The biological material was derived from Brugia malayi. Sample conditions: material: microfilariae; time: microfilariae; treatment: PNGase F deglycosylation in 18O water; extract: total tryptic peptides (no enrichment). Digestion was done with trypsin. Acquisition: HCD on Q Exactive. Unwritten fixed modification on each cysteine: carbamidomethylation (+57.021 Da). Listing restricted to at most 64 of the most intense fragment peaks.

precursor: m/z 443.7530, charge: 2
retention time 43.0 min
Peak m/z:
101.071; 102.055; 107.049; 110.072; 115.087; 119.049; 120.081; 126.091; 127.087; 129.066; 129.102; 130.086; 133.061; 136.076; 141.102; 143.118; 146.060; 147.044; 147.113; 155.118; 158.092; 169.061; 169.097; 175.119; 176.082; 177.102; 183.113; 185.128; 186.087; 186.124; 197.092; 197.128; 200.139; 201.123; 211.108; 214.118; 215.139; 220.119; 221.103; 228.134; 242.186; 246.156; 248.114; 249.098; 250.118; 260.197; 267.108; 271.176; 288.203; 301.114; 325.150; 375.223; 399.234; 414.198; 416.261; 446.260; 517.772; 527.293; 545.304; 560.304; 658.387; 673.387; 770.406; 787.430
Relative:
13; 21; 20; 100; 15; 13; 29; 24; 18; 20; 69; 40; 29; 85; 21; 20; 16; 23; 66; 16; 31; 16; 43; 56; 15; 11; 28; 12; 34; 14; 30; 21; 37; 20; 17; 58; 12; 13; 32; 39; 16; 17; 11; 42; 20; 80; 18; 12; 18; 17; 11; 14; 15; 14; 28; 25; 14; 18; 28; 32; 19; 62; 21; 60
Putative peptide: VNLNADLK, probability 99%
Mods: none
Explained intensity: 34%
Backbone bonds with an ion: 7 of 7
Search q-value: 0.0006
Protein: dihydrolipoyllysine-residue acetyltransferase (bma-dlat-1, A0A0H5SLN9)
Location: 334-341
Order not shown by the fragments: none
Labelled peaks: 129.102 -> y(1)-H2O, 130.086 -> y(1)-NH3, 147.113 -> y(1), 186.124 -> a(2), 197.092 -> b(2)-NH3, 214.118 -> b(2), 242.186 -> y(2)-H2O, 260.197 -> y(2), 301.114 -> internal NAD, 375.223 -> y(3), 414.198 -> internal LNAD, 446.260 -> y(4), 560.304 -> y(5), 673.387 -> y(6), 770.406 -> y(7)-NH3, 787.430 -> y(7)